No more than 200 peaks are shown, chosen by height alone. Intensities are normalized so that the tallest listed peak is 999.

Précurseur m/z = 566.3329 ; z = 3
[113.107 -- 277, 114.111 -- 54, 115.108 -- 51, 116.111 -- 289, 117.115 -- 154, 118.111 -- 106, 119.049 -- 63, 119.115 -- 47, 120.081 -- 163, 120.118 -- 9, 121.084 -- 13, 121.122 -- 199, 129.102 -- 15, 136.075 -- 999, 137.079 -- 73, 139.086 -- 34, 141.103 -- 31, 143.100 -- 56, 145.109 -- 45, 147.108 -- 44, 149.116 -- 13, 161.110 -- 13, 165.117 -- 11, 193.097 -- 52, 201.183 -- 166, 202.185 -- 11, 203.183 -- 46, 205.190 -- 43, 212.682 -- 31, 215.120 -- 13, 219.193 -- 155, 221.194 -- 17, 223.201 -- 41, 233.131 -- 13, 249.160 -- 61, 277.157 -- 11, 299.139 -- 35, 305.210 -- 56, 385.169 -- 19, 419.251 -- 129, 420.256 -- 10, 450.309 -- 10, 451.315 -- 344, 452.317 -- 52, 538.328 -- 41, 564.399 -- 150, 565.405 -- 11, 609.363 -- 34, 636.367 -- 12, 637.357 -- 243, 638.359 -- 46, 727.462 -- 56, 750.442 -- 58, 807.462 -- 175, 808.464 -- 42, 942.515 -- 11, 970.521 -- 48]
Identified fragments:
- 451.315: y1 +K[iTRAQ8plex]
- 564.399: y2 +L
- 727.462: y3 +Y
- 419.251: b1 +[iTRAQ8plex]-N
- 637.357: b3 +FA
- 750.442: b4 +I
- 807.462: b5 +G
- 970.521: b6 +Y
- 538.328: a2
- 609.363: a3
- 136.075: Imm-Y
- 305.210: intact tag
- 113.107: reporter ion
- 114.111: reporter ion
- 115.108: reporter ion
- 116.111: reporter ion
- 117.115: reporter ion
- 118.111: reporter ion
- 119.115: reporter ion
- 120.118: reporter ion
- 121.122: reporter ion
- 137.079: Imm-Y iso1
- 420.256: b1 iso1
- 452.317: y1 iso1
- 565.405: y2 iso1
- 638.359: b3 iso1
- 808.464: b5 iso1
ID: [iTRAQ8plex]-NFAIGYYLK[iTRAQ8plex]
Est. probability: 0.99
Modifications: an iTRAQ 8-plex tag on the N-terminus and an iTRAQ 8-plex tag on K9
Elemental formula: C68[13C]14H125N17[15N]2O19
Explained intensity: 75%
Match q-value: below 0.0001
Residues whose order the peaks leave open: F2-A3

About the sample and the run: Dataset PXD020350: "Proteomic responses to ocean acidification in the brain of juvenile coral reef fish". The sample comes from Acanthochromis polyacanthus. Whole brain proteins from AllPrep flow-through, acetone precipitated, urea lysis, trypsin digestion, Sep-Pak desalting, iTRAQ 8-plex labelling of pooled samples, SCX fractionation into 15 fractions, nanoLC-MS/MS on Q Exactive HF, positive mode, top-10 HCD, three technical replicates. Sample conditions: material: whole brain; time: juvenile, 5 weeks old; extract: protein, tryptic peptides, SCX fractionated; mixed channels: control and elevated CO2 (short-term, long-term, inter-generational) for sensitive and tolerant parental phenotypes. The proteins underwent trypsin digestion. The spectra were recorded on Q Exactive HF.